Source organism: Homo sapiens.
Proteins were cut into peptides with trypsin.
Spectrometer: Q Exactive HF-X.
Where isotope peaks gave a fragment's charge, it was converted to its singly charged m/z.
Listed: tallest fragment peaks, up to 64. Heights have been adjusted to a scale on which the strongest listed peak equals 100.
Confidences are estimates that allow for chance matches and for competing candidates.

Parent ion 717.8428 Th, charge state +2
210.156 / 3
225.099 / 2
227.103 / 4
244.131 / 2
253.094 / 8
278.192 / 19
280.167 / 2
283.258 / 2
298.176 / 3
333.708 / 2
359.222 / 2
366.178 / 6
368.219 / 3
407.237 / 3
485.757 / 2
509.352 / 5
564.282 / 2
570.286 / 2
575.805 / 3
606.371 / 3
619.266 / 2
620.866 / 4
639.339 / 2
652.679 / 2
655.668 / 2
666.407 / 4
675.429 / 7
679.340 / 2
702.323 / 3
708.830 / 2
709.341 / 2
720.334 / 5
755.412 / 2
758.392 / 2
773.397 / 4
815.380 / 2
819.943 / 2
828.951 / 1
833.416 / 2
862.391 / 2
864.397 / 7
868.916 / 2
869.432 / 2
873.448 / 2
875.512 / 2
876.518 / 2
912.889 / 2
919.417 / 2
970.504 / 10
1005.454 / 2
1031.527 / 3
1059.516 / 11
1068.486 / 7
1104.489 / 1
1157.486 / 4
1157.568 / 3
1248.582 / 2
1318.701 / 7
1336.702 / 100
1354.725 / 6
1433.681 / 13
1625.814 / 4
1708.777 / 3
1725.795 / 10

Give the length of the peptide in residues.
Number of residues: 13.

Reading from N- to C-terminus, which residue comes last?
R, arginine.

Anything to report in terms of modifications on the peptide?
Yes, it has phosphorylation on S8, a heavy SILAC label on R10 and a heavy SILAC label on R13.

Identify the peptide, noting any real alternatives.
SVGSVGDS[Phospho]PR[Label:13C(6)]EPR[Label:13C(6)], 99%

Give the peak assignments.
278.192 y2; 407.237 y3; 666.407 y5; 833.416 y6; 1005.454 y8; 1248.582 y11; 244.131 b3; 1157.486 b11; 815.380 y6-18; 368.219 y6-98^2; 575.805 y11-98^2; 1059.516 b11-98; 619.266 b12-17^2; 708.830 precursor-18^2; 709.341 precursor-17^2

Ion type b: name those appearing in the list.
b3 and b11.